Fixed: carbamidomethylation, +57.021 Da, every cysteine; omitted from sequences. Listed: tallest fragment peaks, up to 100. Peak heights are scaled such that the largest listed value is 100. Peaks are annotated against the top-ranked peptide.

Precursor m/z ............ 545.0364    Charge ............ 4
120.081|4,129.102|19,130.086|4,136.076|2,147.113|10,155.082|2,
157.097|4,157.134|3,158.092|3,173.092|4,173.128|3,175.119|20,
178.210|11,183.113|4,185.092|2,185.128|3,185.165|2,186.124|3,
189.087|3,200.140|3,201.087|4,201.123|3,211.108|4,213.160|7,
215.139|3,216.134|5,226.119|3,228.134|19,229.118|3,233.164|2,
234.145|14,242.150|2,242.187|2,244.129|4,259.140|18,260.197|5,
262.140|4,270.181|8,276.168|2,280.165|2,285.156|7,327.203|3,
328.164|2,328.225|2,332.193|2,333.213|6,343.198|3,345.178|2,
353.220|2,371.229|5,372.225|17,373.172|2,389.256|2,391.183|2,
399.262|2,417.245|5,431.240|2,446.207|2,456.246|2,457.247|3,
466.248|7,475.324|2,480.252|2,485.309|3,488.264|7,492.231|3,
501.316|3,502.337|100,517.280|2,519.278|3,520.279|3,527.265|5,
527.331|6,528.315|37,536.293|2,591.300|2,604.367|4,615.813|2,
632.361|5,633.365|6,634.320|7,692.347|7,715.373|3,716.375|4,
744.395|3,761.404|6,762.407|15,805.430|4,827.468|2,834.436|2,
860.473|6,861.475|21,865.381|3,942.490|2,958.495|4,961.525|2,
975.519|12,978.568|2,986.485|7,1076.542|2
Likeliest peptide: none found

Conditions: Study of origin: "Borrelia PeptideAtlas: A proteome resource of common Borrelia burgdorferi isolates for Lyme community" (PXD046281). Sample organism: Borreliella burgdorferi. Recorded for this sample: run type: fraction series; strain: B31-5A4; extract: total proteome, high pH reversed-phase fractionation; fraction: fraction 11.